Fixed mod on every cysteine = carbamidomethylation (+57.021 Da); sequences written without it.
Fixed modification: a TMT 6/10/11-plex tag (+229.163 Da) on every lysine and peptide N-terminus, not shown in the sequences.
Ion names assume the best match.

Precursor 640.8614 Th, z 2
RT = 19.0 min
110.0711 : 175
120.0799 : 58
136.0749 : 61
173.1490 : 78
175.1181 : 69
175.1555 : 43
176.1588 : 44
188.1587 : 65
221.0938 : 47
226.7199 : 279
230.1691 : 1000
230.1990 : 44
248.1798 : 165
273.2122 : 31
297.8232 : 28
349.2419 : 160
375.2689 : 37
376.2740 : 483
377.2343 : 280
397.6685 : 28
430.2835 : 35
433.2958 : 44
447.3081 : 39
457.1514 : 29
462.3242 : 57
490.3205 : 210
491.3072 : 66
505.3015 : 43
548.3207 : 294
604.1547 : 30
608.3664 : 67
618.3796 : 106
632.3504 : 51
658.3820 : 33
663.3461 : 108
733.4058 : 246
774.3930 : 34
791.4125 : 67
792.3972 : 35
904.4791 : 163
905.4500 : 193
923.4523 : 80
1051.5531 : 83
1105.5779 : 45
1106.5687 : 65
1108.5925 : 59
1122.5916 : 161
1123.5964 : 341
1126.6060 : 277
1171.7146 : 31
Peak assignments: 230.17: cleaved tag, 376.27: y1, 548.32: y3, 377.23: b1, 733.41: b4, 490.32: b2, 905.45: b6, 904.48: y6, 349.24: a1, 663.35: y4, 618.38: b3, 791.41: y5, 491.31: y2, 120.08: Imm-F, 462.32: a2, 632.35: precursor-NH3++, 774.39: y5-NH3
Best hit: FLQDGDK
Conf.: 99%
Theoretical neutral mass: 1279.7178 Da
Explained intensity: 57%
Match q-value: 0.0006

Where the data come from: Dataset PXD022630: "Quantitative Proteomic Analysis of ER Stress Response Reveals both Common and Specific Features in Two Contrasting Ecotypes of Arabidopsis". The sample under study is from Arabidopsis thaliana. Whole 9-day-old seedlings treated 12 h with 5 µg/mL tunicamycin or untreated; urea lysis, TCA precipitation, trypsin digestion, TMT labelling, high-pH reverse-phase fractionation, nanoLC-MS/MS on Q Exactive Plus. Recorded for this sample: material: whole seedlings. Proteolytic enzyme: trypsin. Peptide fragmentation: HCD.